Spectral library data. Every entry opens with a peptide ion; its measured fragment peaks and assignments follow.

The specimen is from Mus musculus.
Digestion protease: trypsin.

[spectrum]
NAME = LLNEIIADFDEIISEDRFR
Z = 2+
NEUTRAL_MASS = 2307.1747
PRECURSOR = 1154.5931
"M/Z","Intensity","Annotation"
"110.072","9",""
"120.081","19","imm(F)"
"126.055","11",""
"129.102","14",""
"136.076","23",""
"138.055","26",""
"175.119","32","y1"
"199.180","9","a2"
"201.123","12","int(IS)"
"204.087","18",""
"227.174","12","b2"
"229.117","10",""
"244.094","16","int(NE)"
"322.187","14","y2"
"341.219","11","b3"
"357.177","24","int(LNE)"
"369.224","10",""
"453.236","10","b4-NH3"
"470.261","53","b4"
"472.286","22",""
"478.289","43","y3"
"555.354","12","a5"
"566.316","9","b5-NH3"
"582.803","21","y9++"
"583.346","25","b5"
"593.313","9","y4"
"713.851","100","y11++"
"863.419","10","y14++"
"919.965","18","y15++"
"1041.505","17","y17++"
"1136.581","9",""
"1145.590","33","prec-H2O++"
"1146.565","18",""
"1164.597","34","y9"
"1333.641","14",""
"1408.688","9","y11-H2O"
"1426.698","21","y11"
"1524.711","10","y12-NH3"
"1595.718","18","y13-NH3"
"1708.813","12","y14-NH3"
Probability correct: 0.99